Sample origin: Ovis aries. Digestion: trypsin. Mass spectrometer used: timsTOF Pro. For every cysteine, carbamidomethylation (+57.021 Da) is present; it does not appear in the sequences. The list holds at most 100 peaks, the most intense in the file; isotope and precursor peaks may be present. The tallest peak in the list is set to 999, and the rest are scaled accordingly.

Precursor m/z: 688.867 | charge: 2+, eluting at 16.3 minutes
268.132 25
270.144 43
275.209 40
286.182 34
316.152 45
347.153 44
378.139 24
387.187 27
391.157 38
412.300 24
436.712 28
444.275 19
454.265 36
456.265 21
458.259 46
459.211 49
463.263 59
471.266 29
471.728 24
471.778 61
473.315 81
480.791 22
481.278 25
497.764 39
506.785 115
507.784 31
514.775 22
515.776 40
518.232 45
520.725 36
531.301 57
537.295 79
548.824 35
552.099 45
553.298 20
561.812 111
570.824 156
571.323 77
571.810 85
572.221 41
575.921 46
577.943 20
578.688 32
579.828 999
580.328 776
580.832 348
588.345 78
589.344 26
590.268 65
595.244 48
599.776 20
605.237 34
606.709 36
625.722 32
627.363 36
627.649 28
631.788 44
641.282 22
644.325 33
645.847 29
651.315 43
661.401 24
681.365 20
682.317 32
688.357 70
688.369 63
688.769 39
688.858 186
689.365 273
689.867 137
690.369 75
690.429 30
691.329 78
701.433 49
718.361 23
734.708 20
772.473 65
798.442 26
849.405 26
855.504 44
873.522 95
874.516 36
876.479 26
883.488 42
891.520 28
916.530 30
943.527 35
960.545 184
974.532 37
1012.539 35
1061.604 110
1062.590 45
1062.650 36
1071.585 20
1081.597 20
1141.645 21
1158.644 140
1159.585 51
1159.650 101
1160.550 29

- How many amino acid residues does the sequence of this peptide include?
  13 residues.

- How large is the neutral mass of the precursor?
  By the relation M = (m/z − 1.00728) × 2, M is 1375.719 Da.

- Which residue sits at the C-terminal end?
  K, lysine.

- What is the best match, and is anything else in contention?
  SMPTSTALDRVAK (almost certain)

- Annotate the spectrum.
  internal PTST at 387.187, y9-H2O++ at 471.778, y4 at 473.315, y10++ at 531.301, y11-H2O++ at 570.824, y11-H2O++ iso1 at 571.323, y11++ at 579.828, y11++ iso1 at 580.328, y11++ iso2 at 580.832, y5 at 588.345, y5 iso1 at 589.344, y6 at 701.433, y7 at 772.473, y8-H2O at 855.504, y8 at 873.522, y9-NH3 at 943.527, y9 at 960.545, y10 at 1061.604, y11-NH3 at 1141.645, y11 at 1158.644, b11 at 1159.585, y11 iso1 at 1159.650

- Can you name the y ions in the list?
  y4, y5, y6, y7, y8, y9, y10 and y11.

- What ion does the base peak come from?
  The ion y11++ accounts for m/z 579.828: the last 11 residues (PTSTALDRVAK), charge 2+.